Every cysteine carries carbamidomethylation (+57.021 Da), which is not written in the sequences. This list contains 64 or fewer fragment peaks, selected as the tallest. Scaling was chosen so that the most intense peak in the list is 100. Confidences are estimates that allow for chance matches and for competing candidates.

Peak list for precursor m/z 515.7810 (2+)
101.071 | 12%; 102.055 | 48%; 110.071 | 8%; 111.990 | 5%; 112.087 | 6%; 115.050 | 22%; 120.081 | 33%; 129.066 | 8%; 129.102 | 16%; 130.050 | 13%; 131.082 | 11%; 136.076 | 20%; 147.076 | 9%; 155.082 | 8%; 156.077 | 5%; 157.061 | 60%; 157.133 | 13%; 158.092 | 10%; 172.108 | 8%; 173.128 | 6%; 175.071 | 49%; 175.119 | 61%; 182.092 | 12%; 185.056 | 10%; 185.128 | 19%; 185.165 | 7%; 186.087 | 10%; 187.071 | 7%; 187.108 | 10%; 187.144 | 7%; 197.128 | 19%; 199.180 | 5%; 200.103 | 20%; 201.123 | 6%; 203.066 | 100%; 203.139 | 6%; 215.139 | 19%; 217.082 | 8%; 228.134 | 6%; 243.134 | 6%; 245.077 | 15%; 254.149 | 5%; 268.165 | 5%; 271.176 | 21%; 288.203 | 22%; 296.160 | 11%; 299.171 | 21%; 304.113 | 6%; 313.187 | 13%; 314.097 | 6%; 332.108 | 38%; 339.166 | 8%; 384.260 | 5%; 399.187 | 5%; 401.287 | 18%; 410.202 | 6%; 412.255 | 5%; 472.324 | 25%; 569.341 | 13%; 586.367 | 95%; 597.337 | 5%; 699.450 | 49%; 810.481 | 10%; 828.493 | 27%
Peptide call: SDEINAIIR
Confidence: 99%
Molecular formula: C43H75N13O16 | Monoisotopic mass: 1029.5455 Da | Neutral mass: 1029.547 Da
Assignments:
immonium E	102.06
immonium R-NH3	112.09
int AI-CO	157.13
y1-NH3	158.09
a2	175.07
y1	175.12
b2-H2O	185.06
int AI	185.13
int NA	186.09
b2	203.07
int EI-CO	215.14
int DE-CO	217.08
int IN	228.13
int EI	243.13
int DE	245.08
y2-NH3	271.18
y2	288.20
int INA	299.17
a3	304.11
b3-H2O	314.10
b3	332.11
y3-NH3	384.26
y3	401.29
int INAI	412.26
y4	472.32
y5-NH3	569.34
y5	586.37
y6	699.45
y7-H2O	810.48
y7	828.49

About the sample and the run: Sample: Synechococcus elongatus PCC 7942 = FACHB-805. Conditions of this sample: strain: PCC 7942; material: isolated thylakoid membranes; genotype: wild type; medium: BG11; treatment: growth light (40 µmol photons m-2 s-1); time: 14 days. Proteins were digested with trypsin. Data were collected on Q Exactive.